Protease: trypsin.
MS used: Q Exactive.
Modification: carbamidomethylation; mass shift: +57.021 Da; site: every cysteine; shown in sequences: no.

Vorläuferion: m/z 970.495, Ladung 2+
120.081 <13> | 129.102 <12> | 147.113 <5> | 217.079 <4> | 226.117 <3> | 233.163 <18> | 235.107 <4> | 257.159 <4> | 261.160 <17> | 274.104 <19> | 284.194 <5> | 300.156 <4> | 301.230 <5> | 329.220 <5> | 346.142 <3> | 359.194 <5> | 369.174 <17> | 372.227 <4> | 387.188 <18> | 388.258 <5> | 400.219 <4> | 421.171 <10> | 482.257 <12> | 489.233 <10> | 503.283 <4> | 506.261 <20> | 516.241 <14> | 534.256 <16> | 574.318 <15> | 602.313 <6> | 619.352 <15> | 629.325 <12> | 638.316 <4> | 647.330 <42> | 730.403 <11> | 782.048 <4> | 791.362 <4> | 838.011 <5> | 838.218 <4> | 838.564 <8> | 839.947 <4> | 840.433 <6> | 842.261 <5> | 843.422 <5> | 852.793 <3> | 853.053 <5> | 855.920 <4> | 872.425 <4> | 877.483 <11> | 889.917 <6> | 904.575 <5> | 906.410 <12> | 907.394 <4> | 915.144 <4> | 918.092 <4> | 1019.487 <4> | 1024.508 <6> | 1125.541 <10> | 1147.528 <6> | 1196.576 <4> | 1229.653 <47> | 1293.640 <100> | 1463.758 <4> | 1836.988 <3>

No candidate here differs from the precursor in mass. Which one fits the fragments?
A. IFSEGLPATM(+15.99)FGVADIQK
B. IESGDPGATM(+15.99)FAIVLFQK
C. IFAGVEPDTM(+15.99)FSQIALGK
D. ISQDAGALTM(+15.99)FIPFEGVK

Best fit: A
Per candidate, the matched b and y ions number 15 for A, 2 for B, 4 for C and 1 for D.

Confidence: 99%
Peak labels:
- y1, 147.113
- y3, 388.258
- y4, 503.283
- y5, 574.318
- y7, 730.403
- y8, 877.483
- y9, 1024.508
- y10, 1125.541
- y11, 1196.576
- y12, 1293.640
- y14, 1463.758
- y16++, 840.433
- b2, 261.160
- b5, 534.256
- b6, 647.330
- y1-H2O, 129.102
- y2-H2O, 257.159
- y12-CH4SO, 1229.653
- y12-H2O++, 638.316
- b5-H2O, 516.241
- b6-H2O, 629.325
- a2, 233.163
- a5, 506.261
- int(FS), 235.107
- int(SEG), 274.104
- int(EGL), 300.156
- int(SEGL), 387.188
- int(FSEG), 421.171
- imm F, 120.081